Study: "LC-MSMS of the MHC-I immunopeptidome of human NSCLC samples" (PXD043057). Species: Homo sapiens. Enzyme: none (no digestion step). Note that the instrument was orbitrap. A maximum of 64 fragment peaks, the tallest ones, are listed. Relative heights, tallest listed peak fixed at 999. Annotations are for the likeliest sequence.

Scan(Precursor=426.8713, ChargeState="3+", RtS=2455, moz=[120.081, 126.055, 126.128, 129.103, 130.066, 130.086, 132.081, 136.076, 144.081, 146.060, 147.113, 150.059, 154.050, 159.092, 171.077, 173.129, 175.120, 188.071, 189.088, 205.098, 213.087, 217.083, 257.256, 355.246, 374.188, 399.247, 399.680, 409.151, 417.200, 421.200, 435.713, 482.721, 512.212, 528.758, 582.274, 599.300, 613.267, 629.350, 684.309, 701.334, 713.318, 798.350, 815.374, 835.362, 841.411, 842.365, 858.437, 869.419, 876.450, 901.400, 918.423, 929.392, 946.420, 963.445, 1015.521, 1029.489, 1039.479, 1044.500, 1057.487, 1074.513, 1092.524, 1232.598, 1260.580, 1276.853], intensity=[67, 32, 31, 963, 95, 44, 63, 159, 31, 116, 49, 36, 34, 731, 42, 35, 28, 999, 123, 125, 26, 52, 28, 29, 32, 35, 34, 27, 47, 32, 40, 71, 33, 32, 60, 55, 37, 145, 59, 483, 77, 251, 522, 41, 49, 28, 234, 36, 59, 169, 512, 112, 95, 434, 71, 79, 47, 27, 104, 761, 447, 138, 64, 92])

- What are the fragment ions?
  y1 = 205.10, b2 = 217.08, b6 = 701.33, b7 = 815.37, b8 = 946.42, b9 = 1074.51, b6-NH3 = 684.31, b7-NH3 = 798.35, b7-NH3++ = 399.68, b8-NH3 = 929.39, b9-NH3 = 1057.49, b9-H2O++ = 528.76, a2 = 189.09, a8 = 918.42, parent-NH3+++ = 421.20, internal-NMK = 374.19, Imm-W = 159.09

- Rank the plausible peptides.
  SEGRRDNMKW [98%]

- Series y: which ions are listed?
  y1.

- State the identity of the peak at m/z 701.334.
  You are looking at b6 at m/z 701.334, which corresponds to the first 6 residues (SEGRRD), charge 1+.

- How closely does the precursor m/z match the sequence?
  A theoretical m/z of 426.8718 puts the error at -1.1 ppm.